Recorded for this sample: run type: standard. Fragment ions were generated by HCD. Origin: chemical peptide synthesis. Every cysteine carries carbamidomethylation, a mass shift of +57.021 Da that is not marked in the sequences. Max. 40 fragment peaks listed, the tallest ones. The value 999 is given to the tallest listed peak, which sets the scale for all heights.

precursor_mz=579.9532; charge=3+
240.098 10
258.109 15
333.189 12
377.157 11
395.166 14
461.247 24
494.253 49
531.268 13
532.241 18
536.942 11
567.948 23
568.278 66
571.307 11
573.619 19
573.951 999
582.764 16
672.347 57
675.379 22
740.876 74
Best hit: EQHWRYYTLQGTR (prob. 99%)
PTMs: none; Molecular formula: C78H112N24O22; Theoretical neutral mass: 1736.8383 Da; Precursor error: -0.3 ppm; Cleavages seen: 7 of 12; Residues whose order the peaks leave open: W4-Y7, G11-R13
Annotation: 240.098 = b2-18; 258.109 = b2; 333.189 = y3; 377.157 = b3-18; 395.166 = b3; 461.247 = y4; 494.253 = y11(3+); 532.241 = b7(2+); 536.942 = y12(3+); 573.951 = parent-18(3+); 582.764 = b8(2+); 672.347 = y10(2+); 675.379 = y6; 740.876 = y11(2+)